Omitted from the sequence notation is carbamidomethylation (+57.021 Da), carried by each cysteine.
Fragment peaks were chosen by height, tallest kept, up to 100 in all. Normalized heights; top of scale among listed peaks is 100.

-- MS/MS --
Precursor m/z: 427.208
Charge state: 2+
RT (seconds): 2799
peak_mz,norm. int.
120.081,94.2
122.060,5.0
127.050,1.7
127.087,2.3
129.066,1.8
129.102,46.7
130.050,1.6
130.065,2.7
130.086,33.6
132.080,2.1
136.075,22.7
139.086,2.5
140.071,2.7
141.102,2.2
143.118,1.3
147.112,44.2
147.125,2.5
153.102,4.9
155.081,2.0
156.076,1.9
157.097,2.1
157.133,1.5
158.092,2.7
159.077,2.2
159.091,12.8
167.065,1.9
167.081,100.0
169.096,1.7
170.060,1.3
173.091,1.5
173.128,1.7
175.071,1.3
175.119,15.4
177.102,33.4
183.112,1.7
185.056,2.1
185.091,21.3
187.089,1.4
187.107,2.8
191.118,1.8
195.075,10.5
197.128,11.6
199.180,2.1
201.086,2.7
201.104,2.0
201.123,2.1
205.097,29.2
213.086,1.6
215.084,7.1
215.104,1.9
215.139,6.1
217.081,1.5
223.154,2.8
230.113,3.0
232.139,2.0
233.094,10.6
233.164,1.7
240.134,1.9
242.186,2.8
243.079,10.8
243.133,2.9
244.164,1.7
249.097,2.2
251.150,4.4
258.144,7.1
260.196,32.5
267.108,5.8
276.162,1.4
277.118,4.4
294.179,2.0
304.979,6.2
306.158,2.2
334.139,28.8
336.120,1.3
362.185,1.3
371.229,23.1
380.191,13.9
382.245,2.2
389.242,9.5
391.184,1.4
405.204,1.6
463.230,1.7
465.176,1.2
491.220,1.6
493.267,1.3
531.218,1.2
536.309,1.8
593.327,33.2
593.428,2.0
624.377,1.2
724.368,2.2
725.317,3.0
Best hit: EMGFELK
Estimated confidence: 99%
Next best: none found
Elemental formula: C38H60N8O12S; Backbone bonds with an ion: 6 of 6; Source protein: Ubiquitin-associated protein 1 (Ubap1, Q8BH48); Taxon: Mus musculus; Neutral mass: 852.401 Da; Order taken from the database: none
Matched peaks:
  147.112 y1 +K
  260.196 y2 +L
  389.242 y3 +E
  536.309 y4 +F
  593.327 y5 +G
  724.368 y6 +M
  465.176 b4
  129.102 y1-H2O
  130.086 y1-NH3
  242.186 y2-H2O
  371.229 y3-H2O
  243.079 b2-H2O
  233.094 a2
  334.139 int(GFE)
  120.081 F immonium

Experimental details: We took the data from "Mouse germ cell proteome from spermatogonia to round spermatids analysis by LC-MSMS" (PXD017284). The sample was obtained from Mus musculus. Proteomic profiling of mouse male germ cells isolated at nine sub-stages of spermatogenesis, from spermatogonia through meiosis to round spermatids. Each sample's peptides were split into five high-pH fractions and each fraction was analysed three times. Digest: trypsin. Run on Q Exactive HF, fragmented with HCD.